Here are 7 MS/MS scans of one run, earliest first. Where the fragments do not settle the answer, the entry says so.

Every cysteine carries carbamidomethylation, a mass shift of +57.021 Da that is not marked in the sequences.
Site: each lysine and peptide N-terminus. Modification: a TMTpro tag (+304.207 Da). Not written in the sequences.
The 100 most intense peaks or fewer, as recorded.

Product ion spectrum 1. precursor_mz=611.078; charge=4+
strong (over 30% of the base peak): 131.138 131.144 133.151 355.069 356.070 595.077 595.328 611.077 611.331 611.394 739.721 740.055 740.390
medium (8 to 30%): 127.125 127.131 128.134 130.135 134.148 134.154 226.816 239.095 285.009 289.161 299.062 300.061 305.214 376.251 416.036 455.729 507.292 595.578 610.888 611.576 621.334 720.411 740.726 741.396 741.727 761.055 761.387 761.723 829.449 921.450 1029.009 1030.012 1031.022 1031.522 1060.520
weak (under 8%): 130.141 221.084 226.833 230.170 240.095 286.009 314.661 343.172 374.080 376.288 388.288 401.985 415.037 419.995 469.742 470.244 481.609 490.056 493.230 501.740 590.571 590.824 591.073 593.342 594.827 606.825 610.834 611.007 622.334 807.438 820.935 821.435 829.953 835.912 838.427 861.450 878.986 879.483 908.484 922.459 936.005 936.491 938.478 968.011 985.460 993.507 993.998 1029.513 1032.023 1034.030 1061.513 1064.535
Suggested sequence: AMNVSEAKP[Oxidation]M[Oxidation]APRENR
Probability correct: 20%
Alternatives: AMNVSEAKPM[Oxidation]AP[Oxidation]RENR, probability 20%; other, probability 60%
Same sequence; the site is what is uncertain.
Precursor neutral mass: 2440.283 Da
Peak labels under the best match: 127.13 is reporter ion, 127.13 is reporter ion, 128.13 is reporter ion, 130.14 is reporter ion, 130.14 is reporter ion, 131.14 is reporter ion, 131.14 is reporter ion, 133.15 is reporter ion, 134.15 is reporter ion, 134.15 is reporter ion, 289.16 is y2+, 305.21 is cleaved tag, 376.25 is b1+, 469.74 is y8-CH4SO++, 470.24 is y8-CH4SO++ isotope, 493.23 is y8-NH3++, 501.74 is y8++, 507.29 is b2+, 593.34 is a3+, 595.08 is p-CH4SO++++, 595.33 is p-CH4SO++++ isotope, 595.58 is p-CH4SO++++ 2nd isotope, 606.83 is p-NH3++++, 611.08 is p++++, 611.33 is p++++ isotope, 611.58 is p++++ 2nd isotope, 621.33 is b3+, 622.33 is b3+ isotope, 720.41 is b4+, 807.44 is b5+, 829.45 is y12-CH4SO++, 829.95 is y12-CH4SO++ isotope, 861.45 is y12++, 908.48 is a6+, 936.01 is y14-CH4SO++, 936.49 is b6+, 938.48 is y8-CH4SO+, 968.01 is y14++, 985.46 is y8-NH3+

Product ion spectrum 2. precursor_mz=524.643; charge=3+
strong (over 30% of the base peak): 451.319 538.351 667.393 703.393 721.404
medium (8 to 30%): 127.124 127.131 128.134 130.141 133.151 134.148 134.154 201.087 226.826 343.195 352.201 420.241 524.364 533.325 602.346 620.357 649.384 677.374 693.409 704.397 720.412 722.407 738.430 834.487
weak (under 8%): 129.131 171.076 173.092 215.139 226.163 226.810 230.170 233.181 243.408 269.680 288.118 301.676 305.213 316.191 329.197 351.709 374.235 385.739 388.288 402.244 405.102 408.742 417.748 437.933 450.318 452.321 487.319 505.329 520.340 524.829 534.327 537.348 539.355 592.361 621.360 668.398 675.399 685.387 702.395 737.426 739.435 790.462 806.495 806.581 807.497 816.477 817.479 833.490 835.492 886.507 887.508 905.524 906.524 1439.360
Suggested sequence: S[Formyl]ISTIAESK
Probability correct: 60%
Alternatives: SIS[Formyl]TIAESK, probability 30%
Same sequence; the site is what is uncertain.
Precursor neutral mass: 1570.907 Da
Peak labels under the best match: 127.12 is reporter ion, 127.13 is reporter ion, 128.13 is reporter ion, 129.13 is reporter ion, 130.14 is reporter ion, 133.15 is reporter ion, 134.15 is reporter ion, 134.15 is reporter ion, 173.09 is internal AE-CO, 201.09 is internal AE, 215.14 is internal TI, 226.16 is y1++, 269.68 is y2++, 288.12 is internal AES, 305.21 is cleaved tag, 417.75 is y5-NH3++, 420.24 is b1+, 451.32 is y1+, 452.32 is y1+ isotope, 505.33 is a2+, 520.34 is y2-H2O+, 533.33 is b2+, 534.33 is b2+ isotope, 538.35 is y2+, 539.36 is y2+ isotope, 592.36 is a3+, 602.35 is b3-H2O+, 620.36 is b3+, 621.36 is b3+ isotope, 649.38 is y3-H2O+, 667.39 is y3+, 668.40 is y3+ isotope, 693.41 is a4+, 703.39 is b4-H2O+, 704.40 is b4-H2O+ isotope, 721.40 is b4+, 722.41 is b4+ isotope, 738.43 is y4+, 739.44 is y4+ isotope, 806.50 is a5+, 807.50 is a5+ isotope, 816.48 is b5-H2O+, 817.48 is b5-H2O+ isotope, 834.49 is b5+, 835.49 is b5+ isotope, 887.51 is b6-H2O+, 905.52 is b6+, 906.52 is b6+ isotope

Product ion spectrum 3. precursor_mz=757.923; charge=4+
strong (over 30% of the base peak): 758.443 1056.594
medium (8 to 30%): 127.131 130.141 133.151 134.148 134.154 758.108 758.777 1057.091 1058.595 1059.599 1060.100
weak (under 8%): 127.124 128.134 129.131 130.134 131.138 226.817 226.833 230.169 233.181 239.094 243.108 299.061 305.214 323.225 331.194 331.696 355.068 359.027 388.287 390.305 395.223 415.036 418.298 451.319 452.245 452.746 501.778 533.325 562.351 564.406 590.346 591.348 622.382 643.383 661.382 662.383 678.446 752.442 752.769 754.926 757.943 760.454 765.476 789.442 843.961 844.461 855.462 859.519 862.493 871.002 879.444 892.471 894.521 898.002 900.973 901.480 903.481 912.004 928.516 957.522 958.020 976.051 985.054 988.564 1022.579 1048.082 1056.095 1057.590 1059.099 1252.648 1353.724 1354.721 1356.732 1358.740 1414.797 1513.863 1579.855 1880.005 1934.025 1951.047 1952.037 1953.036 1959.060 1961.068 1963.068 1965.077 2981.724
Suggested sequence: AS[Formyl]VAQNVILNETKDDATGNK
Probability correct: 85%
Alternatives: other, probability 15%
PTMs: formylation on S2 | Backbone bonds with an ion: 9 of 19 | Precursor neutral mass: 3027.663 Da
Peak labels: 127.12 is reporter ion, 127.13 is reporter ion, 128.13 is reporter ion, 129.13 is reporter ion, 130.13 is reporter ion, 130.14 is reporter ion, 131.14 is reporter ion, 133.15 is reporter ion, 134.15 is reporter ion, 134.15 is reporter ion, 305.21 is cleaved tag, 451.32 is y1+, 562.35 is a3+, 590.35 is b3+, 591.35 is b3+ isotope, 622.38 is y3+, 661.38 is b4+, 662.38 is b4+ isotope, 789.44 is b5+, 843.96 is y10++, 844.46 is y10++ isotope, 892.47 is y6-NH3+, 900.97 is y11++, 901.48 is y11++ isotope, 903.48 is b6+, 957.52 is y12++, 958.02 is y12++ isotope

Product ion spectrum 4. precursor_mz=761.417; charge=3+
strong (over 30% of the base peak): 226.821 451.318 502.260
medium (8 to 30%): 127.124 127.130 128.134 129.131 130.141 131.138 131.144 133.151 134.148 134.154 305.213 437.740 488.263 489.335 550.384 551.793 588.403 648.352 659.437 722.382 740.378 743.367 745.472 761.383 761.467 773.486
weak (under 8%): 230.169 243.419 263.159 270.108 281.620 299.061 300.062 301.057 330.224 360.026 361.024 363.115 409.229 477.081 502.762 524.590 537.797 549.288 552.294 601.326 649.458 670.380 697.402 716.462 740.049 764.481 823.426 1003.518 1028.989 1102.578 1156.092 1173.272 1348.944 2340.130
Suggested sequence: HT[Formyl]VFGEVVEGMDVVK
Probability correct: 85%
Alternatives: other, probability 15%
PTMs: formylation on T2 | Backbone bonds with an ion: 10 of 14 | Precursor neutral mass: 2281.229 Da
Peak labels: 127.12 is reporter ion, 127.13 is reporter ion, 128.13 is reporter ion, 129.13 is reporter ion, 130.14 is reporter ion, 131.14 is reporter ion, 131.14 is reporter ion, 133.15 is reporter ion, 134.15 is reporter ion, 134.15 is reporter ion, 305.21 is cleaved tag, 409.23 is b4++, 437.74 is b5++, 451.32 is y1+, 502.26 is b6++, 502.76 is b6++ isotope, 550.38 is y2+, 551.79 is b7++, 552.29 is b7++ isotope, 601.33 is b8++, 649.46 is y3+, 670.38 is b3+, 764.48 is y4+, 1003.52 is b6+, 1102.58 is b7+

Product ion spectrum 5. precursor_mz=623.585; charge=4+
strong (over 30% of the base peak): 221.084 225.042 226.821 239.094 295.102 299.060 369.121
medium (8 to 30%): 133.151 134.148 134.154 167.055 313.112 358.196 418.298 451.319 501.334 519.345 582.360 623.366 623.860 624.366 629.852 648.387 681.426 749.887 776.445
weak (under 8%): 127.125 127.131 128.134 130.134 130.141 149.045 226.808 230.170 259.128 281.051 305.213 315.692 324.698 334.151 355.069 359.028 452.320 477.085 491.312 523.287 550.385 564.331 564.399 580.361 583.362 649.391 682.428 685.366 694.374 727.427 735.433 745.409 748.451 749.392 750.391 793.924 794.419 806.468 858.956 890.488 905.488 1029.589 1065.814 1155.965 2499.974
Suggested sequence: ITEQEAQEMVD[Dehydrated]HLVMK
Probability correct: 85%
Alternatives: other, probability 15%
PTMs: dehydration on D11 | Backbone bonds with an ion: 11 of 15 | Precursor neutral mass: 2490.311 Da
Peak labels: 127.13 is reporter ion, 127.13 is reporter ion, 128.13 is reporter ion, 130.13 is reporter ion, 130.14 is reporter ion, 133.15 is reporter ion, 134.15 is reporter ion, 134.15 is reporter ion, 305.21 is cleaved tag, 334.15 is internal VD[Dehydrated]H, 418.30 is b1+, 451.32 is y1+, 452.32 is y1+ isotope, 501.33 is b2-H2O+, 519.35 is b2+, 564.33 is y7++, 582.36 is y2+, 583.36 is y2+ isotope, 629.85 is y8++, 648.39 is b3+, 649.39 is b3+ isotope, 681.43 is y3+, 682.43 is y3+ isotope, 685.37 is y9-H2O++, 694.37 is y9++, 748.45 is a4+, 749.39 is y10-H2O++, 749.89 is y10-NH3++, 750.39 is y10-NH3++ isotope, 776.45 is b4+, 793.92 is y11++, 794.42 is y11++ isotope, 905.49 is b5+

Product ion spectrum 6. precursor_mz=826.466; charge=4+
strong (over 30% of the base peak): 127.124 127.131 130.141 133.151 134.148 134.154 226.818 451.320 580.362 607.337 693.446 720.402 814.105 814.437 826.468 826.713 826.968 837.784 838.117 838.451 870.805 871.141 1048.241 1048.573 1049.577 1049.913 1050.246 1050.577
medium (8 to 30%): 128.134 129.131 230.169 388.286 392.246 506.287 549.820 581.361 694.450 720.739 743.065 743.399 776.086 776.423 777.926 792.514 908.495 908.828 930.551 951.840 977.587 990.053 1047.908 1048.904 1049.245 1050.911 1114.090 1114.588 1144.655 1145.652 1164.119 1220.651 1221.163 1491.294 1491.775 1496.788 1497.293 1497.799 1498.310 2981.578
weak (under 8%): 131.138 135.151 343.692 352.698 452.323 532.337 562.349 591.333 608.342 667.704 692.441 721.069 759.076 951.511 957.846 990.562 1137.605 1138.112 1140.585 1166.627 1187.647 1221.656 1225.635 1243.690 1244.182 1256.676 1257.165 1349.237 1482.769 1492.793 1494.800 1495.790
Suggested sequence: SNTPILVDGKDVMPEVNAVLEK plus a sodium ion in place of a proton (+21.982 Da), site not determined
Probability correct: 65%
Alternatives: SNTPIIVDGKDVMPEVNAVLEK plus a sodium ion in place of a proton (+21.982 Da), site not determined, probability 25%
These differ only by I and L, which have the same mass.
Precursor neutral mass: 3301.835 Da
Peak labels under the best match: 127.12 is reporter ion, 127.13 is reporter ion, 128.13 is reporter ion, 129.13 is reporter ion, 130.14 is reporter ion, 131.14 is reporter ion, 133.15 is reporter ion, 134.15 is reporter ion, 134.15 is reporter ion, 135.15 is reporter ion, 392.25 is b1+, 451.32 is y1+, 452.32 is y1+ isotope, 506.29 is b2+, 562.35 is y2-H2O+, 580.36 is y2+, 581.36 is y2+ isotope, 607.34 is b3+, 608.34 is b3+ isotope, 693.45 is y3+, 694.45 is y3+ isotope, 720.40 is y14+++, 720.74 is y14+++ isotope, 721.07 is y14+++ 2nd isotope, 777.93 is y11++, 792.51 is y4+, 826.47 is p++++, 826.71 is p++++ isotope, 826.97 is p++++ 2nd isotope, 930.55 is b6+, 977.59 is y6+, 990.05 is b13++, 990.56 is b13++ isotope, 1114.09 is b15++, 1114.59 is b15++ isotope, 1137.61 is y15++, 1138.11 is y15++ isotope, 1144.66 is b8+, 1145.65 is b8+ isotope, 1220.65 is b17++, 1243.69 is y17++, 1244.18 is y17++ isotope

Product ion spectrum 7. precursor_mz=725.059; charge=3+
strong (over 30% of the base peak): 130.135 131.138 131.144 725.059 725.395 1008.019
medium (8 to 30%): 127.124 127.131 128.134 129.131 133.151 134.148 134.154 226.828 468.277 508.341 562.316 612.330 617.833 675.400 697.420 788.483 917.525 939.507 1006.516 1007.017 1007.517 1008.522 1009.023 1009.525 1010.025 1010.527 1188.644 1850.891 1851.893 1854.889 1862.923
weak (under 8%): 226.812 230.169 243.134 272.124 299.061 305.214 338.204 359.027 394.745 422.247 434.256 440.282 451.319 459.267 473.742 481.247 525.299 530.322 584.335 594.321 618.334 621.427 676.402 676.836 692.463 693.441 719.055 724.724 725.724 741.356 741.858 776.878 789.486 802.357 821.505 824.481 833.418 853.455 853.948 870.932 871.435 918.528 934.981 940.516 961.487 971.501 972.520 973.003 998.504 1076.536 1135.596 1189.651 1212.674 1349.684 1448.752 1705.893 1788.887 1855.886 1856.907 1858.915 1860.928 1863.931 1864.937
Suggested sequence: YGSLVDVYEEAIGK with a sodium ion in place of a proton (+21.982 Da); the site is not settled
Probability correct: 90%
Precursor neutral mass: 2172.155 Da
Peak labels: 127.12 is reporter ion, 127.13 is reporter ion, 128.13 is reporter ion, 129.13 is reporter ion, 130.14 is reporter ion, 131.14 is reporter ion, 131.14 is reporter ion, 133.15 is reporter ion, 134.15 is reporter ion, 134.15 is reporter ion, 305.21 is cleaved tag, 440.28 is a1+, 451.32 is y1+, 468.28 is b1+, 508.34 is y2+, 525.30 is b2+, 584.34 is a3+, 594.32 is b3-H2O+, 612.33 is b3+, 617.83 is y8++, 618.33 is y8++ isotope, 621.43 is y3+, 692.46 is y4+, 719.06 is p-H2O+++, 725.06 is p+++, 725.40 is p+++ isotope, 725.72 is p+++ 2nd isotope, 821.51 is y5+, 824.48 is b5+, 853.46 is y13++, 939.51 is b6+, 940.52 is b6+ isotope, 972.52 is y6+, 1135.60 is y7+, 1349.68 is y9+, 1448.75 is y10+, 1705.89 is y13+

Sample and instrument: Enzyme: trypsin. For these measurements the instrument was Orbitrap Fusion Lumos.